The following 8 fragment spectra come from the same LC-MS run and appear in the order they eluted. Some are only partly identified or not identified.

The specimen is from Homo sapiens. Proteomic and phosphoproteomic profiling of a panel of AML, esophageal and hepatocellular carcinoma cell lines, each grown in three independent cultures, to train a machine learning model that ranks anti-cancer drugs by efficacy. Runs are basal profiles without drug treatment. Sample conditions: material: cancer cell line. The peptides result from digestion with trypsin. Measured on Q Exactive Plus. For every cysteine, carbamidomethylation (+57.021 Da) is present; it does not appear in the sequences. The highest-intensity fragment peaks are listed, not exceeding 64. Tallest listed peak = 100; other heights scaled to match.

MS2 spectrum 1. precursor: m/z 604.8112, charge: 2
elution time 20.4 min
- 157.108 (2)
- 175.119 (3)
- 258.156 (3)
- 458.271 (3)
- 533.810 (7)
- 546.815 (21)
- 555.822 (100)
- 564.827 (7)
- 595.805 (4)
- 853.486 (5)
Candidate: RTPS[Phospho]TKPSVR
Probability: 50%
Other contenders: RTPST[Phospho]KPSVR (20%); RTPSTKPS[Phospho]VR (15%)
Identified fragments under the best match:
- 157.108 (2) [y1-H2O]
- 175.119 (3) [y1]
- 258.156 (3) [b2]
- 458.271 (3) [y4]
- 533.810 (7) [none]
- 546.815 (21) [none]
- 555.822 (100) [prec-H3PO4++]
- 564.827 (7) [none]
- 595.805 (4) [prec-H2O++]
- 853.486 (5) [y8-H3PO4]

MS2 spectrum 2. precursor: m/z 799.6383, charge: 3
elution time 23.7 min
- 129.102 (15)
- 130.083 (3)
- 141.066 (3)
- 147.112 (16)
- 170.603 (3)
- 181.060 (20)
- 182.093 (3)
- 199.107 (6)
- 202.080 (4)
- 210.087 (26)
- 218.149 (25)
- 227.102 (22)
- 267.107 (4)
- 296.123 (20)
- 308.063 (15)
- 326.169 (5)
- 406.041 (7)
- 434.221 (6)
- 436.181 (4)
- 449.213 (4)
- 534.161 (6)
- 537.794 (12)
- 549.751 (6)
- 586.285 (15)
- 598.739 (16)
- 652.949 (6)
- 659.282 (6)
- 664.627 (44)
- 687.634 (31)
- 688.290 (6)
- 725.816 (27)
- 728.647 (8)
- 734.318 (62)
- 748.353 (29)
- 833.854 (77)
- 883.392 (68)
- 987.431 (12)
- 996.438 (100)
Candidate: S[Phospho]AS[Phospho]PEVSEGHENQHGQESEAK
Probability: 90%
Other contenders: -
Modified residues: phosphorylation on S1 and phosphorylation on S3
Calculated monoisotopic mass: 2395.8955 Da
Matched intensity: 66%
Bonds covered: 8 of 20
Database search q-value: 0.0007
Identified fragments:
- 129.102 (15) [y1-H2O]
- 130.083 (3) [none]
- 141.066 (3) [b2-H3PO4]
- 147.112 (16) [y1]
- 170.603 (3) [none]
- 181.060 (20) [none]
- 182.093 (3) [none]
- 199.107 (6) [int. PE-CO]
- 202.080 (4) [none]
- 210.087 (26) [none]
- 218.149 (25) [y2]
- 227.102 (22) [int. PE]
- 267.107 (4) [int. HE]
- 296.123 (20) [none]
- 308.063 (15) [b3-H3PO4]
- 326.169 (5) [int. PEV]
- 406.041 (7) [b3]
- 434.221 (6) [y4]
- 436.181 (4) [none]
- 449.213 (4) [none]
- 534.161 (6) [b5-H3PO4]
- 537.794 (12) [none]
- 549.751 (6) [none]
- 586.285 (15) [none]
- 598.739 (16) [none]
- 652.949 (6) [none]
- 659.282 (6) [none]
- 664.627 (44) [y18+++]
- 687.634 (31) [none]
- 688.290 (6) [y12-H2O++]
- 725.816 (27) [y13++]
- 728.647 (8) [none]
- 734.318 (62) [none]
- 748.353 (29) [y7]
- 833.854 (77) [y15++]
- 883.392 (68) [y16++]
- 987.431 (12) [y18-H2O++]
- 996.438 (100) [y18++]

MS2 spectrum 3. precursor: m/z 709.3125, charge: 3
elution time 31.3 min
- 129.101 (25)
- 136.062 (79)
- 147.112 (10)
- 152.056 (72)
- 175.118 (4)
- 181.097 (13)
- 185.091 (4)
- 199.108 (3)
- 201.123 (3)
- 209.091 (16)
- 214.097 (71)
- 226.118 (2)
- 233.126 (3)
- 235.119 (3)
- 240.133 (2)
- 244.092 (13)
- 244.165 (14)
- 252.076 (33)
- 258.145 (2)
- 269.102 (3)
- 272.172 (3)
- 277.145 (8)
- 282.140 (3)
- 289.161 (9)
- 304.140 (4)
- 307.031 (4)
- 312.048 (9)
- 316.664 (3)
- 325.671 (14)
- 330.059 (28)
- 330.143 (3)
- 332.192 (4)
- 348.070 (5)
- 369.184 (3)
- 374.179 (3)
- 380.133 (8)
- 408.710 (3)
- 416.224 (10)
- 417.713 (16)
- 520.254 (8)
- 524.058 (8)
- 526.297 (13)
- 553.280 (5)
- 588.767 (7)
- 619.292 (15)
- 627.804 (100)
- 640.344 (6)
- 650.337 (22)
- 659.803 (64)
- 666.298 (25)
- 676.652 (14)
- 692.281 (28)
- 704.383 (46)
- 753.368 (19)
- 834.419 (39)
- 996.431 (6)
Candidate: [Gln->pyro-Glu]-QPPYSPHHS[Phospho]PTPSPHGSPR
Probability: 50%
Other contenders: [Gln->pyro-Glu]-QPPYS[Phospho]PHHSPTPSPHGSPR (35%); [Gln->pyro-Glu]-QPPYSPHHSPT[Phospho]PSPHGSPR (15%)
Identified fragments under the best match:
- 129.101 (25) [none]
- 136.062 (79) [none]
- 147.112 (10) [none]
- 152.056 (72) [none]
- 175.118 (4) [y1]
- 181.097 (13) [a2]
- 185.091 (4) [none]
- 199.108 (3) [none]
- 201.123 (3) [none]
- 209.091 (16) [b2]
- 214.097 (71) [none]
- 226.118 (2) [none]
- 233.126 (3) [none]
- 235.119 (3) [none]
- 240.133 (2) [none]
- 244.092 (13) [none]
- 244.165 (14) [none]
- 252.076 (33) [none]
- 258.145 (2) [none]
- 269.102 (3) [none]
- 272.172 (3) [y2]
- 277.145 (8) [y5++]
- 282.140 (3) [none]
- 289.161 (9) [none]
- 304.140 (4) [none]
- 307.031 (4) [none]
- 312.048 (9) [none]
- 316.664 (3) [y6-H2O++]
- 325.671 (14) [y6++]
- 330.059 (28) [none]
- 330.143 (3) [none]
- 332.192 (4) [none]
- 348.070 (5) [none]
- 369.184 (3) [y7++]
- 374.179 (3) [none]
- 380.133 (8) [none]
- 408.710 (3) [y8-H2O++]
- 416.224 (10) [y4]
- 417.713 (16) [y8++]
- 520.254 (8) [none]
- 524.058 (8) [none]
- 526.297 (13) [none]
- 553.280 (5) [y5]
- 588.767 (7) [none]
- 619.292 (15) [none]
- 627.804 (100) [none]
- 640.344 (6) [none]
- 650.337 (22) [y6]
- 659.803 (64) [none]
- 666.298 (25) [none]
- 676.652 (14) [prec-H3PO4+++]
- 692.281 (28) [none]
- 704.383 (46) [none]
- 753.368 (19) [none]
- 834.419 (39) [y8]
- 996.431 (6) [b9-H3PO4]

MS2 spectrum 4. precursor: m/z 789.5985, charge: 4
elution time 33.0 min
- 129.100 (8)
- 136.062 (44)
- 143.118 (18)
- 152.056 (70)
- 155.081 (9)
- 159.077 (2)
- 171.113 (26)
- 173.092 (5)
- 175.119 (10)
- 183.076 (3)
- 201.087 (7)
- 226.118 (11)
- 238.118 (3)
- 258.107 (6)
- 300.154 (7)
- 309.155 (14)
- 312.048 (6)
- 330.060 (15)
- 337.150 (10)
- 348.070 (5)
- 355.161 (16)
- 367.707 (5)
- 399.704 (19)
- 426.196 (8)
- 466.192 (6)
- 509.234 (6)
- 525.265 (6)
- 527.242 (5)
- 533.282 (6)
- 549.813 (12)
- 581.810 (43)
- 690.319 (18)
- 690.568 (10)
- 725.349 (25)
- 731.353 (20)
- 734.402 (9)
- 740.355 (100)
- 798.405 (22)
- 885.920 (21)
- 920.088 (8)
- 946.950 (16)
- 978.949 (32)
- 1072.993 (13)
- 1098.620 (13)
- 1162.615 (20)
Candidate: VAEPGAEATSSTGEES[Phospho]GSEHPPAVPM[Oxidation]HNKR
Probability: 50%
Other contenders: VAEPGAEATSSTGEESGS[Phospho]EHPPAVPM[Oxidation]HNKR (40%)
Identified fragments under the best match:
- 129.100 (8) [none]
- 136.062 (44) [none]
- 143.118 (18) [a2]
- 152.056 (70) [none]
- 155.081 (9) [none]
- 159.077 (2) [none]
- 171.113 (26) [b2]
- 173.092 (5) [none]
- 175.119 (10) [y1]
- 183.076 (3) [none]
- 201.087 (7) [none]
- 226.118 (11) [int. PGA]
- 238.118 (3) [none]
- 258.107 (6) [int. GAE]
- 300.154 (7) [b3]
- 309.155 (14) [none]
- 312.048 (6) [none]
- 330.060 (15) [none]
- 337.150 (10) [none]
- 348.070 (5) [none]
- 355.161 (16) [int. AEPG]
- 367.707 (5) [y6-CH4SO++]
- 399.704 (19) [y6++]
- 426.196 (8) [int. PGAEA]
- 466.192 (6) [none]
- 509.234 (6) [none]
- 525.265 (6) [b6]
- 527.242 (5) [int. M[Oxidation]HNK]
- 533.282 (6) [y9++]
- 549.813 (12) [y10-CH4SO++]
- 581.810 (43) [y10++]
- 690.319 (18) [none]
- 690.568 (10) [none]
- 725.349 (25) [b8]
- 731.353 (20) [none]
- 734.402 (9) [y6-CH4SO]
- 740.355 (100) [none]
- 798.405 (22) [y6]
- 885.920 (21) [y16-H3PO4++]
- 920.088 (8) [none]
- 946.950 (16) [none]
- 978.949 (32) [y18-H3PO4++]
- 1072.993 (13) [y20-H3PO4++]
- 1098.620 (13) [y10-CH4SO]
- 1162.615 (20) [y10]

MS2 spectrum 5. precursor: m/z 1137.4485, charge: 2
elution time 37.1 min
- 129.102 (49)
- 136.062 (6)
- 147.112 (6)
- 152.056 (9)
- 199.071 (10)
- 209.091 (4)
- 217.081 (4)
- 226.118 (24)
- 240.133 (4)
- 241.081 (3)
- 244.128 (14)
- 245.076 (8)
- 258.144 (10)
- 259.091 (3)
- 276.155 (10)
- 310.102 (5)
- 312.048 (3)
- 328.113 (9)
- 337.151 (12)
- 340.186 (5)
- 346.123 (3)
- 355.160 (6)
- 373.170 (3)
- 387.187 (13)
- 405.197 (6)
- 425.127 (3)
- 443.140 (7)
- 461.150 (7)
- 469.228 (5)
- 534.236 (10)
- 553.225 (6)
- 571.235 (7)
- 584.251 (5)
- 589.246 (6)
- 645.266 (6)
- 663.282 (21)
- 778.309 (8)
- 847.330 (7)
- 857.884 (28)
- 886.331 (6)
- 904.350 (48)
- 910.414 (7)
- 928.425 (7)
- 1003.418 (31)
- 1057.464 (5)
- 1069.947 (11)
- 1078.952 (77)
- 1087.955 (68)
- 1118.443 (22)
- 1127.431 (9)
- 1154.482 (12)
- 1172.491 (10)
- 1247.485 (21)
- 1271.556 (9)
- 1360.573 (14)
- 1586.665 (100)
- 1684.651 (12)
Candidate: ESEDKPEIEDVGS[Phospho]DEEEEK picked at isotope +1
Probability: 90%
Other contenders: -
Modified residues: phosphorylation on S13
Calculated monoisotopic mass: 2271.8792 Da
Matched intensity: 78%
Bonds covered: 14 of 18
Identified fragments:
- 129.102 (49) [y1-H2O]
- 136.062 (6) [none]
- 147.112 (6) [y1]
- 152.056 (9) [none]
- 199.071 (10) [b2-H2O]
- 209.091 (4) [none]
- 217.081 (4) [b2]
- 226.118 (24) [none]
- 240.133 (4) [none]
- 241.081 (3) [int. EE-H2O]
- 244.128 (14) [int. DK]
- 245.076 (8) [int. ED]
- 258.144 (10) [y2-H2O]
- 259.091 (3) [int. EE]
- 276.155 (10) [y2]
- 310.102 (5) [none]
- 312.048 (3) [none]
- 328.113 (9) [b3-H2O]
- 337.151 (12) [none]
- 340.186 (5) [int. PEI]
- 346.123 (3) [b3]
- 355.160 (6) [int. EDK-H2O]
- 373.170 (3) [int. EDK]
- 387.187 (13) [y3-H2O]
- 405.197 (6) [y3]
- 425.127 (3) [none]
- 443.140 (7) [b4-H2O]
- 461.150 (7) [b4]
- 469.228 (5) [int. PEIE]
- 534.236 (10) [y4]
- 553.225 (6) [none]
- 571.235 (7) [b5-H2O]
- 584.251 (5) [int. PEIED]
- 589.246 (6) [b5]
- 645.266 (6) [y5-H2O]
- 663.282 (21) [y5]
- 778.309 (8) [y6]
- 847.330 (7) [y7-H3PO4]
- 857.884 (28) [y15-H3PO4++]
- 886.331 (6) [none]
- 904.350 (48) [y8-H3PO4]
- 910.414 (7) [b8-H2O]
- 928.425 (7) [b8]
- 1003.418 (31) [y9-H3PO4]
- 1057.464 (5) [b9]
- 1069.947 (11) [none]
- 1078.952 (77) [none]
- 1087.955 (68) [prec-H3PO4++]
- 1118.443 (22) [y10-H3PO4]
- 1127.431 (9) [none]
- 1154.482 (12) [b10-H2O]
- 1172.491 (10) [b10]
- 1247.485 (21) [y11-H3PO4]
- 1271.556 (9) [b11]
- 1360.573 (14) [y12-H3PO4]
- 1586.665 (100) [y14-H3PO4]
- 1684.651 (12) [y14]

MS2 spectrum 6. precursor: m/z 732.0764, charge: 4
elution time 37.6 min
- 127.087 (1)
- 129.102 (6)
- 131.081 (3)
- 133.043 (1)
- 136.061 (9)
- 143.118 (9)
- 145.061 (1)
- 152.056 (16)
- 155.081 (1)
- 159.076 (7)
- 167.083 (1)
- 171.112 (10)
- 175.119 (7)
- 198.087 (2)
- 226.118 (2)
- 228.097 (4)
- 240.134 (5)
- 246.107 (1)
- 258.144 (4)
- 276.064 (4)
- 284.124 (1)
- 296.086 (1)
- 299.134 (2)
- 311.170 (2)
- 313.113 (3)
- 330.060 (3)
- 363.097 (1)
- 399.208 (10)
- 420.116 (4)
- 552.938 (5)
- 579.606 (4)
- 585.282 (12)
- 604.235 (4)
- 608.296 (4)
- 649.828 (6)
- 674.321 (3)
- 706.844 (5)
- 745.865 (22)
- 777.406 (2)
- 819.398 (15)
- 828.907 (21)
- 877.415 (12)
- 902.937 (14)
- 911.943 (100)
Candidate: VASASAGSCDVPS[Phospho]PFNHRPGSHLDSHR
Probability: 90%
Other contenders: -
Modified residues: phosphorylation on S13
Calculated monoisotopic mass: 2924.2774 Da
Matched intensity: 61%
Bonds covered: 7 of 26
Identified fragments:
- 127.087 (1) [int. PG-CO]
- 129.102 (6) [none]
- 131.081 (3) [int. AS-CO]
- 133.043 (1) [C(cam) immonium]
- 136.061 (9) [none]
- 143.118 (9) [a2]
- 145.061 (1) [int. GS]
- 152.056 (16) [none]
- 155.081 (1) [int. PG]
- 159.076 (7) [int. AS]
- 167.083 (1) [none]
- 171.112 (10) [b2]
- 175.119 (7) [y1]
- 198.087 (2) [none]
- 226.118 (2) [none]
- 228.097 (4) [int. SAS-H2O]
- 240.134 (5) [b3-H2O]
- 246.107 (1) [int. SAS]
- 258.144 (4) [b3]
- 276.064 (4) [int. CD]
- 284.124 (1) [none]
- 296.086 (1) [none]
- 299.134 (2) [none]
- 311.170 (2) [b4-H2O]
- 313.113 (3) [none]
- 330.060 (3) [none]
- 363.097 (1) [int. SCD]
- 399.208 (10) [y3]
- 420.116 (4) [int. GSCD]
- 552.938 (5) [y14+++]
- 579.606 (4) [none]
- 585.282 (12) [none]
- 604.235 (4) [none]
- 608.296 (4) [none]
- 649.828 (6) [y11++]
- 674.321 (3) [none]
- 706.844 (5) [y12++]
- 745.865 (22) [none]
- 777.406 (2) [none]
- 819.398 (15) [none]
- 828.907 (21) [y14++]
- 877.415 (12) [none]
- 902.937 (14) [none]
- 911.943 (100) [y16-H3PO4++]

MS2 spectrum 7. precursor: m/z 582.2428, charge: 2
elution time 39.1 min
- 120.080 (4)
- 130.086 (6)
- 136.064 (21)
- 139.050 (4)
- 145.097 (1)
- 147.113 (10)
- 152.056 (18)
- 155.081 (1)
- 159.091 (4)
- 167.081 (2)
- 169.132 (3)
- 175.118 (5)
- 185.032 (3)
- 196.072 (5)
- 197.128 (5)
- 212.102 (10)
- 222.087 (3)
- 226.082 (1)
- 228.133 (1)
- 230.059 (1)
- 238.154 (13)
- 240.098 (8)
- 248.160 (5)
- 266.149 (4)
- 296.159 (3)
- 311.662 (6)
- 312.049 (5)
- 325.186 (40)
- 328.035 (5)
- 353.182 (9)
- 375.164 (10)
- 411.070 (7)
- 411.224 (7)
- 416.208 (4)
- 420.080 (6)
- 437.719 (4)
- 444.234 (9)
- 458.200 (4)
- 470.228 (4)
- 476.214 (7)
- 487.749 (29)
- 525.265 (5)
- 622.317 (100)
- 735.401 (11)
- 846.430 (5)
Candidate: S[Phospho]CTLPNYTK
Probability: 99%
Other contenders: -
Modified residues: phosphorylation on S1
Calculated monoisotopic mass: 1162.4730 Da
Matched intensity: 53%
Bonds covered: 7 of 8
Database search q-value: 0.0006
Identified fragments:
- 120.080 (4) [none]
- 130.086 (6) [y1-NH3]
- 136.064 (21) [none]
- 139.050 (4) [none]
- 145.097 (1) [none]
- 147.113 (10) [y1]
- 152.056 (18) [none]
- 155.081 (1) [none]
- 159.091 (4) [none]
- 167.081 (2) [none]
- 169.132 (3) [none]
- 175.118 (5) [none]
- 185.032 (3) [none]
- 196.072 (5) [none]
- 197.128 (5) [none]
- 212.102 (10) [none]
- 222.087 (3) [none]
- 226.082 (1) [none]
- 228.133 (1) [none]
- 230.059 (1) [b2-H3PO4]
- 238.154 (13) [none]
- 240.098 (8) [none]
- 248.160 (5) [y2]
- 266.149 (4) [none]
- 296.159 (3) [none]
- 311.662 (6) [y5++]
- 312.049 (5) [none]
- 325.186 (40) [int. LPN]
- 328.035 (5) [b2]
- 353.182 (9) [none]
- 375.164 (10) [int. PNY]
- 411.070 (7) [b3-H2O]
- 411.224 (7) [y3]
- 416.208 (4) [none]
- 420.080 (6) [none]
- 437.719 (4) [none]
- 444.234 (9) [none]
- 458.200 (4) [none]
- 470.228 (4) [none]
- 476.214 (7) [int. PNYT]
- 487.749 (29) [none]
- 525.265 (5) [y4]
- 622.317 (100) [y5]
- 735.401 (11) [y6]
- 846.430 (5) [none]

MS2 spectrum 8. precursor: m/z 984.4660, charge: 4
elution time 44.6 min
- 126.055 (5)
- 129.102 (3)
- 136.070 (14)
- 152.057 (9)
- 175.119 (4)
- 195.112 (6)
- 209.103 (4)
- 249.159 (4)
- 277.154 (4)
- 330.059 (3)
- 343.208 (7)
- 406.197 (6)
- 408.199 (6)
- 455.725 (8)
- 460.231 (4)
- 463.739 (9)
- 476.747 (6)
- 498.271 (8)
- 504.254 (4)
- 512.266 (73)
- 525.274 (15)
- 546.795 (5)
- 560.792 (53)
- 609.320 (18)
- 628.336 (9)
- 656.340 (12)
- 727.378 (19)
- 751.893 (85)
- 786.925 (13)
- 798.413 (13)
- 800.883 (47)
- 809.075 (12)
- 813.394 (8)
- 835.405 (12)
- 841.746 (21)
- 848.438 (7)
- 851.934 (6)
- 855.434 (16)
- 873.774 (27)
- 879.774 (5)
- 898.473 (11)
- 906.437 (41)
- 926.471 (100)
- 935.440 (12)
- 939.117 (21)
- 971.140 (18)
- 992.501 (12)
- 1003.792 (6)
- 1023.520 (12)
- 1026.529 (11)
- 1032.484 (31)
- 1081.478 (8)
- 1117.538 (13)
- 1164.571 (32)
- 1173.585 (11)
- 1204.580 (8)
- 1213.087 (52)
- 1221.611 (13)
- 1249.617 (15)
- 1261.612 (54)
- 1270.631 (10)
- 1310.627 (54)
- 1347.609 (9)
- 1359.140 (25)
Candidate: LYELHAAGAPPPPPPGHAPAPES[Phospho]PRPGS[Phospho]GSGSGPGLAPAR
Probability: 50%
Other contenders: LYELHAAGAPPPPPPGHAPAPES[Phospho]PRPGSGSGS[Phospho]GPGLAPAR (30%); LYELHAAGAPPPPPPGHAPAPES[Phospho]PRPGSGS[Phospho]GSGPGLAPAR (10%)
Identified fragments under the best match:
- 126.055 (5) [none]
- 129.102 (3) [none]
- 136.070 (14) [none]
- 152.057 (9) [none]
- 175.119 (4) [y1]
- 195.112 (6) [int. PP]
- 209.103 (4) [int. HA]
- 249.159 (4) [a2]
- 277.154 (4) [b2]
- 330.059 (3) [none]
- 343.208 (7) [y3]
- 406.197 (6) [b3]
- 408.199 (6) [none]
- 455.725 (8) [none]
- 460.231 (4) [int. PPGHA]
- 463.739 (9) [b9++]
- 476.747 (6) [y11-NH3++]
- 498.271 (8) [none]
- 504.254 (4) [none]
- 512.266 (73) [b10++]
- 525.274 (15) [none]
- 546.795 (5) [none]
- 560.792 (53) [b11++]
- 609.320 (18) [b12++]
- 628.336 (9) [none]
- 656.340 (12) [b5]
- 727.378 (19) [b6]
- 751.893 (85) [y17-H3PO4++]
- 786.925 (13) [none]
- 798.413 (13) [b7]
- 800.883 (47) [y17++]
- 809.075 (12) [none]
- 813.394 (8) [none]
- 835.405 (12) [none]
- 841.746 (21) [none]
- 848.438 (7) [none]
- 851.934 (6) [b17++]
- 855.434 (16) [b8]
- 873.774 (27) [none]
- 879.774 (5) [none]
- 898.473 (11) [a9]
- 906.437 (41) [none]
- 926.471 (100) [b9]
- 935.440 (12) [none]
- 939.117 (21) [none]
- 971.140 (18) [none]
- 992.501 (12) [none]
- 1003.792 (6) [y31+++]
- 1023.520 (12) [b10]
- 1026.529 (11) [y12]
- 1032.484 (31) [y22-H3PO4++]
- 1081.478 (8) [y22++]
- 1117.538 (13) [none]
- 1164.571 (32) [none]
- 1173.585 (11) [none]
- 1204.580 (8) [none]
- 1213.087 (52) [none]
- 1221.611 (13) [none]
- 1249.617 (15) [y15-H3PO4]
- 1261.612 (54) [none]
- 1270.631 (10) [none]
- 1310.627 (54) [y28-H3PO4++]
- 1347.609 (9) [y15]
- 1359.140 (25) [y29-H3PO4++]